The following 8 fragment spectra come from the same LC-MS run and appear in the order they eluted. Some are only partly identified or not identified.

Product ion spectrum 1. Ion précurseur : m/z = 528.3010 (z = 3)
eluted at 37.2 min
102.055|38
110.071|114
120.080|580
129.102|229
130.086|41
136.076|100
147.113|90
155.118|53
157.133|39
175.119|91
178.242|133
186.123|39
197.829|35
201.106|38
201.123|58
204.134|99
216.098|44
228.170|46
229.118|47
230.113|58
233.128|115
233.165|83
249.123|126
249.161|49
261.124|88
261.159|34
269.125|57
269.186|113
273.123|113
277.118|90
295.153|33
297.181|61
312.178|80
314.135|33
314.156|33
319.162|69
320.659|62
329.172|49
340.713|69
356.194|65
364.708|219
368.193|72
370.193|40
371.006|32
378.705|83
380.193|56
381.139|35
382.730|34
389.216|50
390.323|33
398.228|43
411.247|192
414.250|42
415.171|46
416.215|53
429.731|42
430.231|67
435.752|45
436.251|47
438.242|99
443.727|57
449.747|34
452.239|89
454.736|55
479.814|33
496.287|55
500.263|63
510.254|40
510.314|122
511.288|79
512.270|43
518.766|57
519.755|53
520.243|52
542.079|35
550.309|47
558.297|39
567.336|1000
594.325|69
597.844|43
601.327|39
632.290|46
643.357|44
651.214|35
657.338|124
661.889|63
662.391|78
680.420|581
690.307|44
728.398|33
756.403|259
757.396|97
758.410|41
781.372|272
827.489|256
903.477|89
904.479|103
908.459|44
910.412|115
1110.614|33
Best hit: (+26)-YAKPGNVFLGVVHR (prob. 80%)
Interpreted peaks: 175.12 [y1], 312.18 [y2], 411.25 [y3], 510.31 [y4], 567.34 [y5], 680.42 [y6], 340.71 [y6^2], 827.49 [y7], 414.25 [y7^2], 597.84 [y11^2], 661.89 [y12^2], 261.12 [b2], 389.22 [b3], 657.34 [b6], 329.17 [b6^2], 756.40 [b7], 378.71 [b7^2], 903.48 [b8], 452.24 [b8^2], 295.15 [y2-NH3], 550.31 [y5-NH3], 320.66 [b6-NH3^2], 370.19 [b7-NH3^2], 443.73 [b8-NH3^2], 500.26 [b9-NH3^2], 233.13 [a2], 233.17 [int(FL-CO)], 261.16 [int(FL)], 269.13 [int(PGN)], 368.19 [int(PGNV)], 110.07 [H immonium], 120.08 [F immonium], 136.08 [Y immonium], 662.39 [y12^2 iso1], 904.48 [b8 iso1]

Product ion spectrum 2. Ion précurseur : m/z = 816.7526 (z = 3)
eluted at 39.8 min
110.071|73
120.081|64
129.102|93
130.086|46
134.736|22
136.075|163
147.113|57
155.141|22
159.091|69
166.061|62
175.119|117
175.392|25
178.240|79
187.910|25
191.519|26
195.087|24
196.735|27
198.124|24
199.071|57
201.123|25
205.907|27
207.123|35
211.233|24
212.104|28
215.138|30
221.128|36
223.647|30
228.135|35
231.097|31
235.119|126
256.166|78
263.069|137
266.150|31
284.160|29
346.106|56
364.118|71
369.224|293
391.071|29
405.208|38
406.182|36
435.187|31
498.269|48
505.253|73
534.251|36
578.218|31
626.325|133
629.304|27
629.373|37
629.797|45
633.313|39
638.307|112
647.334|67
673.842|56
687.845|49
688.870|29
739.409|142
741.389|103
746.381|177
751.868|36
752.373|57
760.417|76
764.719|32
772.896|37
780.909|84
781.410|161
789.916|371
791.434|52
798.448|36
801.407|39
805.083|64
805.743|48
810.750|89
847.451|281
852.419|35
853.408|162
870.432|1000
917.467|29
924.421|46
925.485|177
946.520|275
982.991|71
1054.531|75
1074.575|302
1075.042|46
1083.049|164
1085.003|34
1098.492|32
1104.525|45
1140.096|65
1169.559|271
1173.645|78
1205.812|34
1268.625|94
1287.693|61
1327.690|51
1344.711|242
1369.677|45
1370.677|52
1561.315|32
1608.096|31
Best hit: (ac)-QLSLDRDPHGNVQVSLIETER (prob. 85%)
Formula: C103H170N32O37; Monoisotopic mass: 2447.2405 Da
Interpreted peaks: 175.12 [y1], 405.21 [y3], 534.25 [y4], 647.33 [y5], 760.42 [y6], 847.45 [y7], 946.52 [y8], 1074.58 [y9], 1173.65 [y10], 1287.69 [y11], 1344.71 [y12], 741.39 [y13^2], 789.92 [y14^2], 925.49 [y16^2], 982.99 [y17^2], 1083.05 [y19^2], 284.16 [b2], 870.43 [b7], 638.31 [b11^2], 687.85 [b12^2], 751.87 [b13^2], 801.41 [b14^2], 1327.69 [y12-NH3], 780.91 [y14-H2O^2], 266.15 [b2-H2O], 852.42 [b7-H2O], 853.41 [b7-NH3], 629.30 [b11-H2O^2], 629.80 [b11-NH3^2], 256.17 [a2], 810.75 [precursor-H2O^3], 195.09 [int(HG)], 201.12 [int(LS)], 207.12 [int(PH-CO)], 228.14 [int(VQ)], 231.10 [int(ET)], 235.12 [int(PH)], 406.18 [int(PHGN)], 505.25 [int(PHGNV)], 633.31 [int(PHGNVQ)], 110.07 [H immonium], 752.37 [b13^2 iso1]

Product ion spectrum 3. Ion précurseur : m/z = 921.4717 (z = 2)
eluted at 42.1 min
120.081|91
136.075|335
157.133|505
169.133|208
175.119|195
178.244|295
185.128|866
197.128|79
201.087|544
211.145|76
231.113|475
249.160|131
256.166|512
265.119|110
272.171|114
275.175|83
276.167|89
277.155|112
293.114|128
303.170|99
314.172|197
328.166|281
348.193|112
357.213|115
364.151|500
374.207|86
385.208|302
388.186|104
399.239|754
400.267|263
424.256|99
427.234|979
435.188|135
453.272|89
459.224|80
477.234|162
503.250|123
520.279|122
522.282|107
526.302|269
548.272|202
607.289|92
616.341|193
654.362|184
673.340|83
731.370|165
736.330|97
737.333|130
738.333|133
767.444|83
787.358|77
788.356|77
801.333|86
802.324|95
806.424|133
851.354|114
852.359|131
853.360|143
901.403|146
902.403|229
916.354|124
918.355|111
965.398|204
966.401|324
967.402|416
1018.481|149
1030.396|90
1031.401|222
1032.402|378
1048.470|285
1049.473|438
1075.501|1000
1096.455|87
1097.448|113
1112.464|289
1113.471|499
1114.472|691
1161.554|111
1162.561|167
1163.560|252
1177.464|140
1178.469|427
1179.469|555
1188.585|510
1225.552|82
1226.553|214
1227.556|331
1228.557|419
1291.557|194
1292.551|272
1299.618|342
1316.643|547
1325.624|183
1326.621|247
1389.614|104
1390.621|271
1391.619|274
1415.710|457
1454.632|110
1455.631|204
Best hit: (+26)-FGPVVQIGTADDTDKPR (prob. 85%)
Monoisotopic mass: 1840.9319 Da
Interpreted peaks: 175.12 [y1], 272.17 [y2], 400.27 [y3], 616.34 [y5], 731.37 [y6], 459.22 [y8^2], 1018.48 [y9], 1075.50 [y10], 1188.59 [y11], 1316.64 [y12], 1415.71 [y13], 806.42 [y15^2], 231.11 [b2], 328.17 [b3], 427.23 [b4], 526.30 [b5], 654.36 [b6], 767.44 [b7], 1299.62 [y12-NH3], 399.24 [a4], 424.26 [int(PVVQ)], 120.08 [F immonium]

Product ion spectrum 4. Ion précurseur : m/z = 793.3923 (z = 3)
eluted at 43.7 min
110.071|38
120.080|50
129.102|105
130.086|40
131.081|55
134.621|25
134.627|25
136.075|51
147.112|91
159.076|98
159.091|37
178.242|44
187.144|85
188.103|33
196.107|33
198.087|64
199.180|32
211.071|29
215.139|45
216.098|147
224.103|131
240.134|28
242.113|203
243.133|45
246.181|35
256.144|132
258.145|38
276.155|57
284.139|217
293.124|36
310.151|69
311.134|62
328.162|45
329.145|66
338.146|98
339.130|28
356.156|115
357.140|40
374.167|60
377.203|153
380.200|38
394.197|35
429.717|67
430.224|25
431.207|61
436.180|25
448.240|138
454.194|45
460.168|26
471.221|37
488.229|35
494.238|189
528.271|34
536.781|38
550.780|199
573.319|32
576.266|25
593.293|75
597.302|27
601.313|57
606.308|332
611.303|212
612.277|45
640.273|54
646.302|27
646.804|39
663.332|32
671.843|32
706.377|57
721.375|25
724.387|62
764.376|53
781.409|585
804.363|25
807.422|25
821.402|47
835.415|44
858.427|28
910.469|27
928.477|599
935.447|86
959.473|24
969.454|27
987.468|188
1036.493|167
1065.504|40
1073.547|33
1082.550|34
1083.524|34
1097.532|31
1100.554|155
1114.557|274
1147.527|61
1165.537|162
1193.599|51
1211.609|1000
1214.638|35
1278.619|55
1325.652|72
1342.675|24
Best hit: KPYHNFAELLETNDIW(diox)EVK (prob. 85%)
Formula: C109H160N26O34; Monoisotopic mass: 2377.1590 Da
Interpreted peaks: 147.11 [y1], 246.18 [y2], 593.29 [y4], 706.38 [y5], 821.40 [y6], 935.45 [y7], 1036.49 [y8], 1165.54 [y9], 1278.62 [y10], 394.20 [b6^2], 858.43 [b7], 429.72 [b7^2], 987.47 [b8], 494.24 [b8^2], 1100.55 [b9], 550.78 [b9^2], 1342.68 [b11], 671.84 [b11^2], 129.10 [y1-H2O], 130.09 [y1-NH3], 576.27 [y4-NH3], 1147.53 [y9-H2O], 969.45 [b8-H2O], 1082.55 [b9-H2O], 1083.52 [b9-NH3], 1325.65 [b11-NH3], 663.33 [b11-NH3^2], 959.47 [a8], 460.17 [int(ETND)], 110.07 [H immonium], 120.08 [F immonium], 136.08 [Y immonium], 159.09 [W immonium]

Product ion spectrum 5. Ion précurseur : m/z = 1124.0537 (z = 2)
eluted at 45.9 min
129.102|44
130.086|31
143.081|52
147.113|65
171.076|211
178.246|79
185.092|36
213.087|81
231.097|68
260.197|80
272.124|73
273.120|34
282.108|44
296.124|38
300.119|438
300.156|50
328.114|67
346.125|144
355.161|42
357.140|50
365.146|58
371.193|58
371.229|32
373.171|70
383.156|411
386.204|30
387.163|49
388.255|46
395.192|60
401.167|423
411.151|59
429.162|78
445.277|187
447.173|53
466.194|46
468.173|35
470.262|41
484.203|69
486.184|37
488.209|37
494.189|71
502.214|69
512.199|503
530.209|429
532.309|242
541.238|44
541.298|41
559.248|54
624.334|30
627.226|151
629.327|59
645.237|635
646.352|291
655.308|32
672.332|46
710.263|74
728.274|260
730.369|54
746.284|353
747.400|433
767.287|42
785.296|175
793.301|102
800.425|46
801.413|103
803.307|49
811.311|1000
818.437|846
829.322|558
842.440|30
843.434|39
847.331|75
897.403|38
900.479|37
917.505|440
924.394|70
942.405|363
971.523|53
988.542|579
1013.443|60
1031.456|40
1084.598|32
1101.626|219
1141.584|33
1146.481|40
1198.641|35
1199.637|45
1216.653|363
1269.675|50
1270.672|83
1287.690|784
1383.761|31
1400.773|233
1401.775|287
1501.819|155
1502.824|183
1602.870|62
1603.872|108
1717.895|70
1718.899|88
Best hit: (+26)-SGETEDTTIADIAVATNSGQIK (prob. 90%)
Monoisotopic mass: 2246.0914 Da
Interpreted peaks: 147.11 [y1], 260.20 [y2], 388.26 [y3], 445.28 [y4], 532.31 [y5], 646.35 [y6], 747.40 [y7], 818.44 [y8], 917.51 [y9], 988.54 [y10], 1101.63 [y11], 1216.65 [y12], 1287.69 [y13], 1400.77 [y14], 1501.82 [y15], 1602.87 [y16], 1717.90 [y17], 171.08 [b2], 300.12 [b3], 401.17 [b4], 530.21 [b5], 645.24 [b6], 746.28 [b7], 847.33 [b8], 1031.46 [b10], 1146.48 [b11], 129.10 [y1-H2O], 130.09 [y1-NH3], 371.23 [y3-NH3], 629.33 [y6-NH3], 730.37 [y7-NH3], 800.43 [y8-H2O], 801.41 [y8-NH3], 900.48 [y9-NH3], 971.52 [y10-NH3], 1084.60 [y11-NH3], 1198.64 [y12-H2O], 1199.64 [y12-NH3], 1269.68 [y13-H2O], 1270.67 [y13-NH3], 282.11 [b3-H2O], 383.16 [b4-H2O], 512.20 [b5-H2O], 627.23 [b6-H2O], 728.27 [b7-H2O], 829.32 [b8-H2O], 942.41 [b9-H2O], 1013.44 [b10-H2O], 143.08 [a2], 272.12 [a3], 373.17 [a4], 502.21 [a5], 213.09 [int(ET-H2O)], 231.10 [int(ET)], 273.12 [int(SGQ)], 300.16 [int(IAD)], 328.11 [int(TED-H2O)], 346.13 [int(TED)], 371.19 [int(ADIA)], 386.20 [int(VATN)], 387.16 [int(NSGQ)], 447.17 [int(TEDT)], 1401.78 [y14 iso1], 1502.82 [y15 iso1], 1603.87 [y16 iso1], 1718.90 [y17 iso1]

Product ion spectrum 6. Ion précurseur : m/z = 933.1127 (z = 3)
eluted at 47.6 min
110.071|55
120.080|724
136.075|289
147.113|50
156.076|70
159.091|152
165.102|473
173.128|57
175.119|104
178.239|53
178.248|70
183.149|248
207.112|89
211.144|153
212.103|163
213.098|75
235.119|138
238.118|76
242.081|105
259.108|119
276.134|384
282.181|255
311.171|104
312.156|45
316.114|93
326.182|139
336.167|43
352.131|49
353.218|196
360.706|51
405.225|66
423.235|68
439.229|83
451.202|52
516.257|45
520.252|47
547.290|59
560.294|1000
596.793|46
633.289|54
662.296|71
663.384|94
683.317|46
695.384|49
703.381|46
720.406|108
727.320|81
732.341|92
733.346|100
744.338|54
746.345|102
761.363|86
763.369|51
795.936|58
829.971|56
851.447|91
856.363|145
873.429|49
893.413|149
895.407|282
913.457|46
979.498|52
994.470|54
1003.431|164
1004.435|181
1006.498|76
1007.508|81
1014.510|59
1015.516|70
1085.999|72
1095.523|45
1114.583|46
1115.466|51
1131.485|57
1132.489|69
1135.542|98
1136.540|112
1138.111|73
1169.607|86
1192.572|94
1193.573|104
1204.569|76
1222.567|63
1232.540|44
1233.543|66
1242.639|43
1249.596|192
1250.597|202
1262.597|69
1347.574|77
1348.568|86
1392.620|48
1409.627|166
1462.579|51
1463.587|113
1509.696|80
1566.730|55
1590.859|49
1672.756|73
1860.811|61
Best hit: FQPIAAPNVGMYVC(cam)GPTVYGDPHLGH (prob. 90%)
Formula: C127H185N33O35S2; Monoisotopic mass: 2796.3152 Da
Interpreted peaks: 156.08 [y1], 213.10 [y2], 326.18 [y3], 560.29 [y5], 732.34 [y7], 895.41 [y8], 994.47 [y9], 1095.52 [y10], 1192.57 [y11], 596.79 [y11^2], 1249.60 [y12], 1409.63 [y13], 276.13 [b2], 1204.57 [y23-NH3^2], 259.11 [b2-NH3], 282.18 [int(PIA)], 311.17 [int(PNV)], 352.13 [int(GMY)], 353.22 [int(PIAA)], 405.23 [int(PHLG)], 451.20 [int(VGMY)], 633.29 [int(PTVYGD)], 662.30 [int(PNVGMY)], 110.07 [H immonium], 120.08 [F immonium], 136.08 [Y immonium], 1193.57 [y11 iso1], 1250.60 [y12 iso1]

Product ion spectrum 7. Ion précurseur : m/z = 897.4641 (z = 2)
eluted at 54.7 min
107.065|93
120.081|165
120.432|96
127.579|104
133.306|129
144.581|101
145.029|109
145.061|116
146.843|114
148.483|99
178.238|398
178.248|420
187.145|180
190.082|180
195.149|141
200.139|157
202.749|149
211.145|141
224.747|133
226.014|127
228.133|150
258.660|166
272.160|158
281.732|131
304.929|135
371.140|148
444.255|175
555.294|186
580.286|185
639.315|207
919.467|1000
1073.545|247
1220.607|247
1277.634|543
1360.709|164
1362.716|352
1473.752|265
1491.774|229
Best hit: FEFRPLEPGFGITIGN (prob. 90%)
Formula: C85H124N20O23; Monoisotopic mass: 1792.9148 Da
Interpreted peaks: 190.08 [y2], 580.29 [b4], 919.47 [b7], 1073.55 [b9], 1220.61 [b10], 1277.63 [b11], 639.32 [b11^2], 1491.77 [b13], 1473.75 [b13-H2O], 211.15 [int(PL)], 272.16 [int(GIT)], 120.08 [F immonium]

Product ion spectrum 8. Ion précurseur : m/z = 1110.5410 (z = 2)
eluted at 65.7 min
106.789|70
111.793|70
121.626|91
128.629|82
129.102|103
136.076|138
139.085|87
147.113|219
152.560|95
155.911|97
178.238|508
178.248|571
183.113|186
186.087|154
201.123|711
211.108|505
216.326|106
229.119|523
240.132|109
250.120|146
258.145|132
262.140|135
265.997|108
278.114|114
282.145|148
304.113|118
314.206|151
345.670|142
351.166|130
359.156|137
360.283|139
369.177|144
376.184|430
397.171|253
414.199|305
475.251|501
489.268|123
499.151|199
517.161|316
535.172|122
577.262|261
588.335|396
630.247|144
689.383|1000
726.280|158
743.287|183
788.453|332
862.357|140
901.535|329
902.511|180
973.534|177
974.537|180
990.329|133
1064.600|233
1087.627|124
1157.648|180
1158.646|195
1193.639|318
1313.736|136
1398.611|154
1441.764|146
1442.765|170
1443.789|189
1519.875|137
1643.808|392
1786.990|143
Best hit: (ac)-SVANYSDTFEYLVTLVNDK (prob. 80%)
Interpreted peaks: 147.11 [y1], 262.14 [y2], 376.18 [y3], 475.25 [y4], 588.34 [y5], 689.38 [y6], 788.45 [y7], 901.54 [y8], 1064.60 [y9], 1193.64 [y10], 1441.76 [y12], 1643.81 [y14], 229.12 [b2], 414.20 [b4], 577.26 [b5], 129.10 [y1-H2O], 359.16 [y3-NH3], 211.11 [b2-H2O], 282.15 [b3-H2O], 397.17 [b4-NH3], 862.36 [b8-H2O], 201.12 [a2], 186.09 [int(AN)], 250.12 [int(NY-CO)], 278.11 [int(NY)], 304.11 [int(SDT)], 314.21 [int(LVT)], 136.08 [Y immonium], 1442.77 [y12 iso1]

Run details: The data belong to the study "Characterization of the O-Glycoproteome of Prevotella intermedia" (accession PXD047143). Species of origin: Prevotella intermedia ATCC 25611 = DSM 20706. Experimental condition: strain: ATCC 25611. The digesting enzyme was trypsin. The instrument was Orbitrap Fusion Lumos, and the fragmentation method was HCD.